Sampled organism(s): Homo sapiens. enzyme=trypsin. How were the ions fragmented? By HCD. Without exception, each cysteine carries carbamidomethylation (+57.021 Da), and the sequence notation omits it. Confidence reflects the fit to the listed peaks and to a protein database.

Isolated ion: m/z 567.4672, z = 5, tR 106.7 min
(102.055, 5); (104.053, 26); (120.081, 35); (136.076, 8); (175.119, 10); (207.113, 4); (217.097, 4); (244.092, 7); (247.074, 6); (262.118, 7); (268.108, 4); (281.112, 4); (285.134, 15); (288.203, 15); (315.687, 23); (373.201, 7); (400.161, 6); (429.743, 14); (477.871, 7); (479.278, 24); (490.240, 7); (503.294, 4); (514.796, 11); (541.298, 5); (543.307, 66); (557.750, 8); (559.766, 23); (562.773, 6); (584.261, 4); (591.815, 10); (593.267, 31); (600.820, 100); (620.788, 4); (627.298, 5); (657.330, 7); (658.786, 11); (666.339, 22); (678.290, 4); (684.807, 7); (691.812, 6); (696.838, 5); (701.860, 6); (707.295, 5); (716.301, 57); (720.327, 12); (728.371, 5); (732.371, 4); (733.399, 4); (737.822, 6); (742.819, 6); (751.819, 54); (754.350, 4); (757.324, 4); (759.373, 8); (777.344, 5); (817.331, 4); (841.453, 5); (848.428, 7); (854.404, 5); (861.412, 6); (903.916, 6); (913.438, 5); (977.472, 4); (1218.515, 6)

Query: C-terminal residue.
Residue: arginine (R).

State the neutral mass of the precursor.
Multiplying (m/z − 1.00728) by 5 gives a neutral mass of 2832.300 Da.

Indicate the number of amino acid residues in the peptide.
Peptide length = 25 residues.

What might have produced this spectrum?
FHDKRDAEDAMDAMDGAVLDGRELR
ID confidence: 99%
Close rivals: none

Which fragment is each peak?
imm(E) = 102.055 | imm(M) = 104.053 | imm(F) = 120.081 | y(1) = 175.119 | DGA internal = 244.092 | MD internal = 247.074 | b(2) = 285.134 | y(2) = 288.203 | y(5)++ = 315.687 | y(6)++ = 373.201 | b(3) = 400.161 | y(7)++ = 429.743 | b(12)+++ = 477.871 | y(8)++ = 479.278 | y(9)++ = 514.796 | y(10)++ = 543.307 | b(9)++ = 557.750 | b(10)-H2O++ = 584.261 | y(11)-H2O++ = 591.815 | b(10)++ = 593.267 | y(11)++ = 600.820 | y(12)-H2O++ = 657.330 | b(11)++ = 658.786 | y(12)++ = 666.339 | y(13)++ = 701.860 | b(12)-H2O++ = 707.295 | b(12)++ = 716.301 | y(6)-NH3 = 728.371 | b(13)-H2O++ = 742.819 | b(13)++ = 751.819 | y(14)++ = 759.373 | y(7)-NH3 = 841.453

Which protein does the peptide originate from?
Serine/arginine-rich splicing factor 2 (SRSF2, Q01130), residues 62 to 86.